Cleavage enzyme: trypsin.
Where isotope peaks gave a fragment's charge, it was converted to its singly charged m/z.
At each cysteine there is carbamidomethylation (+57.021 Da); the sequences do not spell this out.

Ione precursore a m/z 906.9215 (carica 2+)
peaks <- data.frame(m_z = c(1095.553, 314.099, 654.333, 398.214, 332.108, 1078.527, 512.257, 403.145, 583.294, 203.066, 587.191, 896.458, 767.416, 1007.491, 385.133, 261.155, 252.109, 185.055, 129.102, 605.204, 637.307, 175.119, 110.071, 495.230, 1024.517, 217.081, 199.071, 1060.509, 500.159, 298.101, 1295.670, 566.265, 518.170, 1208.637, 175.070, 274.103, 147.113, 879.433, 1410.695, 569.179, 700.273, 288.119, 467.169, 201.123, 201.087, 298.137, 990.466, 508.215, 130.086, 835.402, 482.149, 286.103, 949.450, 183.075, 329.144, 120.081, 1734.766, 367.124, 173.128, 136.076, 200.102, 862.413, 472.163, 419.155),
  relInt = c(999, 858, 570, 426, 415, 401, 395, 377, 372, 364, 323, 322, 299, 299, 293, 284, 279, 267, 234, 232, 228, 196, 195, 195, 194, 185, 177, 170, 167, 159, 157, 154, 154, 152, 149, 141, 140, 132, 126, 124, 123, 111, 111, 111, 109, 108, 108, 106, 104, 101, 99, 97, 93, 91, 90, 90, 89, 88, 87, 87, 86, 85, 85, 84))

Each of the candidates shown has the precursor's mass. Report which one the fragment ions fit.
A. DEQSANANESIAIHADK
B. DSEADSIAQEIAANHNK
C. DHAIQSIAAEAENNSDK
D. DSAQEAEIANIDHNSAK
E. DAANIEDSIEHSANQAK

Best fit: B
In terms of matched b and y ions, the counts are 1 for A, 18 for B, 1 for C, 3 for D and 1 for E.

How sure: 0.99
Labelled peaks: 110.07 [H immonium]; 129.10 [y1-H2O]; 130.09 [y1-NH3]; 147.11 [y1]; 173.13 [int. SI-CO]; 175.07 [a2]; 183.08 [int. EA-H2O]; 185.06 [b2-H2O]; 199.07 [int. SE-H2O]; 200.10 [int. AQ]; 201.09 [int. EA]; 201.12 [int. SI]; 203.07 [b2]; 217.08 [int. SE]; 252.11 [int. NH]; 261.16 [y2]; 274.10 [int. ADS]; 288.12 [int. SEA]; 314.10 [b3-H2O]; 329.14 [int. AQE]; 332.11 [b3]; 385.13 [b4-H2O]; 398.21 [y3]; 403.15 [b4]; 495.23 [y4-NH3]; 500.16 [b5-H2O]; 512.26 [y4]; 518.17 [b5]; 566.27 [y5-NH3]; 583.29 [y5]; 587.19 [b6-H2O]; 605.20 [b6]; 637.31 [y6-NH3]; 654.33 [y6]; 700.27 [b7-H2O]; 767.42 [y7]; 879.43 [y8-NH3]; 896.46 [y8]; 1007.49 [y9-NH3]; 1024.52 [y9]; 1078.53 [y10-NH3]; 1095.55 [y10]; 1208.64 [y11]; 1295.67 [y12]; 1410.70 [y13]